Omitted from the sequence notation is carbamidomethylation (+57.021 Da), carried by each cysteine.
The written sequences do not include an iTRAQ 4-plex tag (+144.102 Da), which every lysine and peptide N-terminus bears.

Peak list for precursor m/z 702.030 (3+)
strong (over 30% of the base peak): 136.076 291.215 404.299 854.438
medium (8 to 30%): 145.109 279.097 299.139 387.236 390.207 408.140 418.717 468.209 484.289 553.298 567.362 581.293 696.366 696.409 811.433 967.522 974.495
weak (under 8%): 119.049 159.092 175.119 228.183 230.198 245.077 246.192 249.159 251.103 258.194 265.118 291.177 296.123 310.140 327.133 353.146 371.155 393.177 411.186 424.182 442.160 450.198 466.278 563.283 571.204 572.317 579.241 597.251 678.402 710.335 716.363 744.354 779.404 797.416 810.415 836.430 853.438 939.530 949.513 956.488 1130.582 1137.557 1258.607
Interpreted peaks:
imm. Y 136.076
cleaved tag 145.109
a1 230.198
int DE 245.077
int YD-28 251.103
b1 258.194
int YD 279.097
y1 291.215
int YY-28 299.139
int PPD 310.140
int YY 327.133
int PDTG 371.155
b2 387.236
y2 404.299
int YDE 408.140
int PPDT 411.186
int YYD 442.160
b3-18 466.278
int PPDTG 468.209
b3 484.289
y3 567.362
int YYDE 571.204
int PPDTGL 581.293
b5 696.366
y4 696.409
b6-18 779.404
b6 797.416
y5 811.433
b7-18 836.430
b7 854.438
a8 939.530
b8-18 949.513
y6-18 956.488
b8 967.522
y6 974.495
b9 1130.582
y7 1137.557
ID: IEPPDTGLYYDEYLK
How sure: secure
Runners-up: none found
Modifications: only the fixed ones
Matched intensity: 83%
Bonds covered: 13 of 14
Source protein: Nucleobindin-2 (Nucb2, P81117)
Position in protein: 45-59
Taxon: Mus musculus

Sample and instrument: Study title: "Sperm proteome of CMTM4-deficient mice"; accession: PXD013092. Species sampled: Mus musculus. The sample: material: sperm; itraq mix: Cmtm4 knockout and wild type. The proteins had been digested by trypsin. Which instrument? Q Exactive.